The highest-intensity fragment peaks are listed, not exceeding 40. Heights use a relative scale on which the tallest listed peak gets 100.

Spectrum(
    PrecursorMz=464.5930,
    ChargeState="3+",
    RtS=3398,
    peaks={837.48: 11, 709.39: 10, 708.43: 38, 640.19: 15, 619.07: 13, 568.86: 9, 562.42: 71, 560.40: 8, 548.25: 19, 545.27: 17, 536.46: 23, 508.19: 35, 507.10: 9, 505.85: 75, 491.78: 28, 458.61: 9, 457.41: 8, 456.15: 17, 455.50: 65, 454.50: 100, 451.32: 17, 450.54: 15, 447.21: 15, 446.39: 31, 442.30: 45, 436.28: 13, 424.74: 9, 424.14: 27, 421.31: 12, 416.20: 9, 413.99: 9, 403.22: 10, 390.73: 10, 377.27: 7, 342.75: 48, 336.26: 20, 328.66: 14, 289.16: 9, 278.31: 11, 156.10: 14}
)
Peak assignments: y1 (156.10) | b2^2 (278.31) | b3^2 (342.75) | b4^2 (424.14) | b1 (442.30) | precursor-H2O^3 (458.61) | b5^2 (505.85) | y4 (545.27) | b6^2 (562.42) | b7^2 (619.07) | y5 (708.43) | y5 M+1 (709.39) | y6 (837.48)
First choice: [+304.2071]-HLEYYLLH
Estimated confidence: very high, 99%
Formula: C61[13C]7H99N13[15N]2O16
Calculated mass: 1390.7570 Da
Error: +0.1 ppm
Species: Homo sapiens
Specificity: one end was not made by the enzyme
Stretches of unproven order: none

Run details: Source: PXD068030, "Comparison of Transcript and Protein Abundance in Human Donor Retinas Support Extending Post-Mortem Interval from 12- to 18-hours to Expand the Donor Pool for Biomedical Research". Sample from Homo sapiens. The sample: material: retina (macular punch inferior to fovea); mixed in multiplex: post-mortem interval 12 h and 18 h, 7 donors; fraction: high pH fraction 27% acetonitrile. enzyme=trypsin. Instrument = Orbitrap Eclipse; fragmentation = CID. Fragment masses are of low resolution, good to about 0.5 m/z.